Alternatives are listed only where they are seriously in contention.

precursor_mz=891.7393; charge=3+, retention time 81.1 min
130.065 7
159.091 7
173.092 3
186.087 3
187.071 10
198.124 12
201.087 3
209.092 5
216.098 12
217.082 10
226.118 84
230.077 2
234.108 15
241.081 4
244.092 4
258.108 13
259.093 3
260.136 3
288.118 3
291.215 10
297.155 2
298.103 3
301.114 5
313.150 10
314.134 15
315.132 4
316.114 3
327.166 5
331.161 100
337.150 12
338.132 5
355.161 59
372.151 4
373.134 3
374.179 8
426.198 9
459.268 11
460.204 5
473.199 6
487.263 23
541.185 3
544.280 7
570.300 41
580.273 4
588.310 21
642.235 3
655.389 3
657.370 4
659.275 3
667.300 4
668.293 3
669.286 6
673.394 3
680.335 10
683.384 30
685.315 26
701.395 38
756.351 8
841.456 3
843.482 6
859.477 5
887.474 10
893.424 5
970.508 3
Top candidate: [iTRAQ4plex]-DNLTLWTADNAGEEGGEAPQEPQS
Match confidence: 90%
Also possible: none
Molecular formula: C109[13C]3H169N30[15N]O45 | Precursor mass error: +0.0 ppm | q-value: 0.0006 | Stretches of unproven order: T7-E17, P19-Q20, Q23-S24
Ions assigned: imm. W at 159.09, int(TA) at 173.09, int(NA) at 186.09, int(AD) at 187.07, int(PQ-CO) at 198.12, int(EA) at 201.09, y(2)-H2O at 216.10, y(2)-NH3 at 217.08, int(PQ) at 226.12, int(DN) at 230.08, y(2) at 234.11, int(EE-H2O) at 241.08, int(EGG) at 244.09, int(QE) at 258.11, int(EE) at 259.09, b(1) at 260.14, int(TAD) at 288.12, int(APQ) at 297.16, int(GEE-H2O) at 298.10, int(ADN) at 301.11, y(3)-H2O at 313.15, y(3)-NH3 at 314.13, int(GGEA) at 315.13, int(GEE) at 316.11, y(3) at 331.16, int(PQE-H2O) at 337.15, int(PQE) at 355.16, int(ADNA) at 372.15, int(GEEG) at 373.13, b(2) at 374.18, int(EAPQ) at 426.20, a(3) at 459.27, y(4) at 460.20, b(3) at 487.26, b(4)-H2O at 570.30, int(PQEPQ) at 580.27, b(4) at 588.31, y(6)-H2O at 667.30, y(6)-NH3 at 668.29, b(5)-H2O at 683.38, y(6) at 685.32, b(5) at 701.40, y(7) at 756.35, a(6) at 859.48, b(6) at 887.47, b(7)-H2O at 970.51

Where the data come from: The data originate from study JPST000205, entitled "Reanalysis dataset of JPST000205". Source organism: Homo sapiens. Recorded for this sample: strain: HCT116; material: cells; health: colorectal cancer; itraq mix: metastatic clone (116, 117) vs non-metastatic parent clone (114, 115). Protease: trypsin. Instrument: LTQ Orbitrap Velos.